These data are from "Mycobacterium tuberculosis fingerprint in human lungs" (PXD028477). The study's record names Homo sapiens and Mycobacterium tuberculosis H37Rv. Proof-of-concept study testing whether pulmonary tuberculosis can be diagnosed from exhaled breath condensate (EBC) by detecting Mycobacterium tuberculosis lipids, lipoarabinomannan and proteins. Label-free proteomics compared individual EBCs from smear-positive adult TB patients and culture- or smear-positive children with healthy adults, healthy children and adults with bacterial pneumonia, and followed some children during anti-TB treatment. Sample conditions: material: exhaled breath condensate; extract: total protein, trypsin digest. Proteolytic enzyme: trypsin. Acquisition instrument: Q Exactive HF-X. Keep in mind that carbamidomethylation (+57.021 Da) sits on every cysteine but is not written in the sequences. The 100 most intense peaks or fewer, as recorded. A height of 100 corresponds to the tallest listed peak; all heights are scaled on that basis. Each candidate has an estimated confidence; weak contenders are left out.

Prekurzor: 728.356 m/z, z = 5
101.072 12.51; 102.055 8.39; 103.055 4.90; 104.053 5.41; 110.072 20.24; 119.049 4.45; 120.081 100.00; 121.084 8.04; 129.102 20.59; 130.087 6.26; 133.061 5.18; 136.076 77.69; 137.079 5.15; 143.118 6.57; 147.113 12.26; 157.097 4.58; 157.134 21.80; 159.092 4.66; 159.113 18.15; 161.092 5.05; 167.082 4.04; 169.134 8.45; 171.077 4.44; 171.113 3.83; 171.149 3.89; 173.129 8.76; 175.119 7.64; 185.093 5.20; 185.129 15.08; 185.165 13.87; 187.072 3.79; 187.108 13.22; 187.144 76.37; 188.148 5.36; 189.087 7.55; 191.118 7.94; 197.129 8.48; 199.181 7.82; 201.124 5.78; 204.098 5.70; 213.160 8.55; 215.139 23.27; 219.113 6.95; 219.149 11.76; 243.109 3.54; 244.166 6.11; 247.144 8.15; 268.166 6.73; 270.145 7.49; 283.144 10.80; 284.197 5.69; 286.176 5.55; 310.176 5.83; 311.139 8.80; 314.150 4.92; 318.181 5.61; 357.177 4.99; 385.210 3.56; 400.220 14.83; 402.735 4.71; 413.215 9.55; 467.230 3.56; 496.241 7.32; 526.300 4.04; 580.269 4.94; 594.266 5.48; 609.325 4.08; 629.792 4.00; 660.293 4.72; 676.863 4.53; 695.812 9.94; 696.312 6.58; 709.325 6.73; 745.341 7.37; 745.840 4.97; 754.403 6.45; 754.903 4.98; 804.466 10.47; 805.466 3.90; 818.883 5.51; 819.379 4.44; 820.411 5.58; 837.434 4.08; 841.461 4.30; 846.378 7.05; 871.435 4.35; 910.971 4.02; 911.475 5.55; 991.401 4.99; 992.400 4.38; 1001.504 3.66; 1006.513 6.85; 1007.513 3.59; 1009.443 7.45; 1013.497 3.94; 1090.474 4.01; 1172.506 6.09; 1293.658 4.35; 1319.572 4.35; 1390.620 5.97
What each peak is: y1 133.061 | y2 204.098 | y4 400.220 | y7 709.325 | y8 846.378 | y9 1009.443 | y10 1172.506 | y11 1319.572 | y11²⁺ 660.293 | y12 1390.620 | y12²⁺ 695.812 | y13²⁺ 745.341 | y14²⁺ 818.883 | b2 215.139 | b14²⁺ 754.403 | b18²⁺ 1001.504 | y2-NH3 187.072 | b2-H2O 197.129 | b4-H2O 385.210 | b16-H2O²⁺ 837.434 | b17-H2O²⁺ 910.971 | a2 187.144 | internal VA-CO 143.118 | internal PS-CO 157.097 | internal LA-CO 157.134 | internal SV-CO 159.113 | internal TS-CO 161.092 | internal PS-H2O 167.082 | internal TS-H2O 171.077 | internal VA 171.113 | internal PS 185.093 | internal LA 185.129 | internal SV 187.108 | internal TS 189.087 | internal AF-CO 191.118 | internal AF 219.113 | internal VF-CO 219.149 | internal VF 247.144 | internal PVA 268.166 | internal FY-CO 283.144 | internal VSV 286.176 | internal FY 311.139 | internal FVA 318.181 | immonium H 110.072 | immonium F 120.081 | immonium Y 136.076 | immonium F M+1 121.084 | immonium Y M+1 137.079 | a2 M+1 188.148 | y12²⁺ M+1 696.312 | y13²⁺ M+1 745.840 | b14²⁺ M+1 754.903 | y14²⁺ M+1 819.379 | b17-H2O²⁺ M+1 911.475
Suggested sequence: TLTSVSVFVDHHLAPSFYFVAFYYHGDHPVAN
How sure: good
Mods: none
Cleavages seen: 13 of 31
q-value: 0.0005
Neutral mass: 3636.744 Da
Residues the ladder does not order: T1-L2, T3-A14, P15-Y18, G26-H28, P29-V30